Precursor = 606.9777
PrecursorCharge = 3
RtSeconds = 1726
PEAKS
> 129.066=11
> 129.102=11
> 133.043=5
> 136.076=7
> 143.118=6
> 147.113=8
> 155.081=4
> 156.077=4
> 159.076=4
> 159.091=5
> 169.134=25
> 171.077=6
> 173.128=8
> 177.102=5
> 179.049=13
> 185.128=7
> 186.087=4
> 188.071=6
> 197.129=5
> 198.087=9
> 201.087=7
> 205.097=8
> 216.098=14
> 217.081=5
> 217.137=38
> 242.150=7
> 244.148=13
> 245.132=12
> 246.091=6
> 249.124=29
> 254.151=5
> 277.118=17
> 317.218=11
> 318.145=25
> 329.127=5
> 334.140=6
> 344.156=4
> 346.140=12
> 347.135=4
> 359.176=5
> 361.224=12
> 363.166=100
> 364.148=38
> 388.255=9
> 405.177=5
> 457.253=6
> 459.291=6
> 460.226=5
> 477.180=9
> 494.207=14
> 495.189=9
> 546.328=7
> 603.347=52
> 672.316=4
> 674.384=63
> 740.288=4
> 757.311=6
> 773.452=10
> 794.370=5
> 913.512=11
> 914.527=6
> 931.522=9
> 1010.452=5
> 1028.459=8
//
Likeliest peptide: GASSENAGTLGTVAGSAAGLK [99%]
Formula: C74H127N23O30
Mass error: -0.4 ppm
Intensity explained: 32%
Source protein: Multifunctional protein CAD (CAD, P27708)
Position in protein: 1536-1556
Peak labels: 129.07 -> b2, 129.10 -> y1-H2O, 147.11 -> y1, 198.09 -> b3-H2O, 216.10 -> b3, 242.15 -> internal-AGL, 317.22 -> y3, 344.16 -> internal-NAGT, 388.26 -> y4, 459.29 -> y5, 546.33 -> y6, 603.35 -> y7, 674.38 -> y8, 757.31 -> b9-H2O, 773.45 -> y9, 913.51 -> y11-H2O, 931.52 -> y11, 1028.46 -> b12-H2O

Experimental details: Sample organism: Homo sapiens. Experimental condition: strain: HEK293T; material: cell lysate; genotype: overexpression of Flag-tagged CAD; treatment: HSV-1 infection. Protease: trypsin. Peptides were fragmented with HCD and the spectra were recorded on Q Exactive.